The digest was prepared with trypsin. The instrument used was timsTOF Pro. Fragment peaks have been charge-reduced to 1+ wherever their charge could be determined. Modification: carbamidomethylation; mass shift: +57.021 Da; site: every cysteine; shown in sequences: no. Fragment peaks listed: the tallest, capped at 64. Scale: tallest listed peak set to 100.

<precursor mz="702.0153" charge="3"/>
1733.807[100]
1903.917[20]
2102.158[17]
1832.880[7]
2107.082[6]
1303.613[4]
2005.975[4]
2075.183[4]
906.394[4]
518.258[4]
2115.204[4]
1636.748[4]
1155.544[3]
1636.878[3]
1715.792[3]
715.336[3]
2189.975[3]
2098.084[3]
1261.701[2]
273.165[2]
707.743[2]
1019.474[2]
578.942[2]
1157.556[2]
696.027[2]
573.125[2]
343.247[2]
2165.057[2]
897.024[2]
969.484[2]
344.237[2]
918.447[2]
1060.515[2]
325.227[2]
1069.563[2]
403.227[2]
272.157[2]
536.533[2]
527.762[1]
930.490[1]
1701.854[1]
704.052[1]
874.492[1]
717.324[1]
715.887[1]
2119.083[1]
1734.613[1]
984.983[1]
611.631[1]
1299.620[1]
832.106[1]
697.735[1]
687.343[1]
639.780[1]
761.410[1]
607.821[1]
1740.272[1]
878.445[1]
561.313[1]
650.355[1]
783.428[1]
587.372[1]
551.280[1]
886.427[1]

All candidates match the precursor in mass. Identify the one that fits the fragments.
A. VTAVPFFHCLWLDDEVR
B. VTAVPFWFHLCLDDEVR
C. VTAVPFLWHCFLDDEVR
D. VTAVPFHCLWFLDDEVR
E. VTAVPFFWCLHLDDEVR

It is B, VTAVPFWFHLCLDDEVR. Compare the matched b and y ions: 7 for A, 10 for B, 7 for C, 7 for D and 7 for E.

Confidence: 99%
Fragment assignments: {"1733.807": "y13", "1903.917": "y15", "1832.880": "y14", "1303.613": "y10", "906.394": "y7", "518.258": "y4", "1636.748": "y12", "1715.792": "y13-18", "715.336": "internal PFWFH", "1019.474": "y8", "403.227": "y3", "272.157": "b3", "930.490": "b8-18", "611.631": "y14(3+)", "783.428": "b7-18"}